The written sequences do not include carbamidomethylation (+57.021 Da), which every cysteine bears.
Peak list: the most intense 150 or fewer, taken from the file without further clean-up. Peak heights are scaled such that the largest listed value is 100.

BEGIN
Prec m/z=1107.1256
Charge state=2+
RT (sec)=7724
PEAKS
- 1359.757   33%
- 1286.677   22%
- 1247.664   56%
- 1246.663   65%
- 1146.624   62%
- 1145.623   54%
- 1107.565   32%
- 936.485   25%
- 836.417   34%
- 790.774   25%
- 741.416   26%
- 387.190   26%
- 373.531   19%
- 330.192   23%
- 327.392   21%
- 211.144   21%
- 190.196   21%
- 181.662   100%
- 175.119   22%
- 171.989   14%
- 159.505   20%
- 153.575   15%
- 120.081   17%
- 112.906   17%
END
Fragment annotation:
- 836.417: y7
- 1145.623: y10
- 1246.663: y11
- 1359.757: y12
- 387.190: b4
- 741.416: b8
- 120.081: Imm-F
- 1146.624: y10 isotope
- 1247.664: y11 isotope
Possible sequences:
- TGIDVALALLTPIVGQEFLDK (90%)
Mods: none
Share of listed intensity explained: 48%
Bonds covered: 6 of 20
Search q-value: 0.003
Species: Mycobacterium tuberculosis
Neutral mass: 2212.237 Da
Residues the ladder does not order: T1-D4, V5-A8, P12-V14, G15-K21

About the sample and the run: Species sampled: Mycobacterium tuberculosis H37Rv. The proteins underwent trypsin digestion. The measurements were made on Orbitrap Eclipse.